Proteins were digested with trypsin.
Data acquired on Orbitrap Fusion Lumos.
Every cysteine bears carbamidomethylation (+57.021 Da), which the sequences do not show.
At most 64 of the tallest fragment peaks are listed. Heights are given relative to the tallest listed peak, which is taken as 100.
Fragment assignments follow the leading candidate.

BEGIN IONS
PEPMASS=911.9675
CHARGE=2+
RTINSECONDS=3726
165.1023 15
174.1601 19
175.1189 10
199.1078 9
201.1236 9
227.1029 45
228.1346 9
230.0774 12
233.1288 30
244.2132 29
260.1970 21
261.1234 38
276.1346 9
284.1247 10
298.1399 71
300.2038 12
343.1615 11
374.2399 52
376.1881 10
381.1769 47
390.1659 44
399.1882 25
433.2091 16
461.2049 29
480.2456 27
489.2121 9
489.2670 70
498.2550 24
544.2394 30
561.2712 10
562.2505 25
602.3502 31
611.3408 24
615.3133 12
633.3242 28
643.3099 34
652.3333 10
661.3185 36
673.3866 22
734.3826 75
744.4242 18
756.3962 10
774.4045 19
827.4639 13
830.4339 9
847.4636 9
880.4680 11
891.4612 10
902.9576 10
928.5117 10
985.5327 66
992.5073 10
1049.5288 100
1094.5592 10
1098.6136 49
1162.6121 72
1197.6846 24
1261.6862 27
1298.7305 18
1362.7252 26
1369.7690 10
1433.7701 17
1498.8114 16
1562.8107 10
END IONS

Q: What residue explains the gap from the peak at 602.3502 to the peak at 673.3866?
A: The gap amounts to 71.0364; the matching residue is alanine (A) at residue mass 71.0371.

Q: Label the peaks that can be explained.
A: {"260.20": "y2 +IK", "374.24": "y3 +N", "489.27": "y4 +N(+0.98)", "602.35": "y5 +L", "673.39": "y6 +A", "744.42": "y7 +A", "891.46": "y8 +M(+15.99)", "992.51": "y9 +T", "1049.53": "y10 +G", "1162.61": "y11 +I", "1261.69": "y12 +V", "1362.73": "y13 +T", "1433.77": "y14 +A", "1562.81": "y15 +E", "830.43": "y16^2 +P", "261.12": "b2 +YP", "390.17": "b3 +E", "461.20": "b4 +A", "562.25": "b5 +T", "661.32": "b6 +V", "774.40": "b7 +I", "827.46": "y8-CH4SO", "928.51": "y9-CH4SO", "985.53": "y10-CH4SO", "1098.61": "y11-CH4SO", "1197.68": "y12-CH4SO", "1298.73": "y13-CH4SO", "1369.77": "y14-CH4SO", "1498.81": "y15-CH4SO", "544.24": "b5-H2O", "643.31": "b6-H2O", "756.40": "b7-H2O", "233.13": "a2", "433.21": "a4", "633.32": "a6", "902.96": "precursor-H2O^2", "199.11": "internal PE-CO", "201.12": "internal TV", "227.10": "internal PE", "228.13": "internal NI", "230.08": "internal N(+0.98)N", "298.14": "internal PEA", "343.16": "internal LN(+0.98)N", "399.19": "internal PEAT", "498.26": "internal PEATV", "611.34": "internal PEATVI"}

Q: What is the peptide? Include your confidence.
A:
* YPEATVIGTM(+15.99)AALN(+0.98)NIK (prob. 0.95)

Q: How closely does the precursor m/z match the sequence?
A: Theoretical m/z 911.9664; mass error +1.2 ppm.